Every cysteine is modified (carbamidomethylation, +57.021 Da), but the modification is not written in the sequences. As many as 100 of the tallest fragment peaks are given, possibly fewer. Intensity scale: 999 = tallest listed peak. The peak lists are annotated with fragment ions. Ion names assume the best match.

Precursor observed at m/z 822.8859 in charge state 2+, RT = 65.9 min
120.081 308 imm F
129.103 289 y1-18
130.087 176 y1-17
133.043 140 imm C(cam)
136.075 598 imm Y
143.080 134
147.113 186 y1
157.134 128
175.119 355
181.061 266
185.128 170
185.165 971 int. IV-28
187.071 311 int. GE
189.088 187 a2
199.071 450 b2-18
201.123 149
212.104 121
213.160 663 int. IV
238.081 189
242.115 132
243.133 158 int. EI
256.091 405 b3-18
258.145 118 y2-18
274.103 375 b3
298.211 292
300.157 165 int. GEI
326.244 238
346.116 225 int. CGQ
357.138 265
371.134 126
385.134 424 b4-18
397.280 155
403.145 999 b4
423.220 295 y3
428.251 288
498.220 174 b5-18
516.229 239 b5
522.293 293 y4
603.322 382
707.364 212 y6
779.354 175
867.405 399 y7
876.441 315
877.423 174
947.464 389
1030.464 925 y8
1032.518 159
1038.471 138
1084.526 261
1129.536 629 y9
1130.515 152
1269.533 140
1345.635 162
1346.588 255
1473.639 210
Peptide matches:
- [+42.0106]-SSGEIVYCGQVFEK - 85%
PTMs: acetylation on the N-terminus | Formula: C72H109N17O25S | Calculated monoisotopic mass: 1643.7501 Da | Error: +4.3 ppm | Bond coverage: 9 of 13 | Source protein: Large ribosomal subunit protein eL20 (RPL18A, Q02543) | Position in protein: 57-70 | Residues whose order the peaks leave open: S1-G3, G9-Q10, F12-E13

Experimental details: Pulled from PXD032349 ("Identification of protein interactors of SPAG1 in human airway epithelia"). The sample under study is from Homo sapiens. Cleaved with trypsin. Instrument used: Q Exactive HF. Fragmentation used: HCD.